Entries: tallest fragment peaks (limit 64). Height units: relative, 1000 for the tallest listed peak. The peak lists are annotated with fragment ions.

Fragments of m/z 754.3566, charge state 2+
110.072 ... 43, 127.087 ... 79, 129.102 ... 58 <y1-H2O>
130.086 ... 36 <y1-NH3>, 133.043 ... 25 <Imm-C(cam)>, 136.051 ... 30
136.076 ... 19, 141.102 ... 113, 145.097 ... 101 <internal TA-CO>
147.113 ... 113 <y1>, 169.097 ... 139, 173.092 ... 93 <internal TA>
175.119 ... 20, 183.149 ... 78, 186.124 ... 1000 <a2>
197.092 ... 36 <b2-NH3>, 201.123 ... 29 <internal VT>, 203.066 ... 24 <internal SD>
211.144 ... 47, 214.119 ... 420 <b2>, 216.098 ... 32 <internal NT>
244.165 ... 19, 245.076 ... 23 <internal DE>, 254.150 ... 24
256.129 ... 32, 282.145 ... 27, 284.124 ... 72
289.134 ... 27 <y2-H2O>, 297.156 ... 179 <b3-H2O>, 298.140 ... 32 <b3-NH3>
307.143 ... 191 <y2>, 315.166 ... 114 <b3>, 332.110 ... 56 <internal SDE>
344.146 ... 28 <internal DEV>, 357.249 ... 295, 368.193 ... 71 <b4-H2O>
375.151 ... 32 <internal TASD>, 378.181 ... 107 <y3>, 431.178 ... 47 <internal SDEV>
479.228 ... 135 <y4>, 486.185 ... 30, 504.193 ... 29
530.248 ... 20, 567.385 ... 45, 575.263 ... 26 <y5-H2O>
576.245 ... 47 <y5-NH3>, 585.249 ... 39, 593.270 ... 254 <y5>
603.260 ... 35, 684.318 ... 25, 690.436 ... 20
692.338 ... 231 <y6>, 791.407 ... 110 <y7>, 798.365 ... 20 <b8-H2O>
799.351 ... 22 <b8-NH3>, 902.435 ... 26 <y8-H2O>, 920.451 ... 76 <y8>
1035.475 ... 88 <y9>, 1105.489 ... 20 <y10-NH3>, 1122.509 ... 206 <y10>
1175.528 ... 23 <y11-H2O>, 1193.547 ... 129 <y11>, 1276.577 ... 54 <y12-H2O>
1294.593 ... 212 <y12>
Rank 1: NVTASDEVVNTAC(cam)K (confidence 0.99)
Elemental formula: C60H102N18O25S
Matched intensity: 78%
Bonds covered: 12 of 13
Measured neutral mass: 1506.699 Da
Order taken from the database: N1-V2

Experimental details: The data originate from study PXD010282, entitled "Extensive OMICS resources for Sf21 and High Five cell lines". The study covers Spodoptera frugiperda and Trichoplusia ni. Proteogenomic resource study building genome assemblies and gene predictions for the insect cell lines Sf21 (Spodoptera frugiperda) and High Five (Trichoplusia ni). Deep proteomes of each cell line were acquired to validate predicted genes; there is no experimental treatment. Experimental condition: strain: Sf21; material: cells; extract: tryptic peptides, high pH reversed-phase prefractionated; method: MaxQuant Andromeda peak list, HCD FTMS. The protein sample was treated with trypsin for digestion. Peaks come from MaxQuant's processed lists, in which most multiply charged fragments are given as 1+.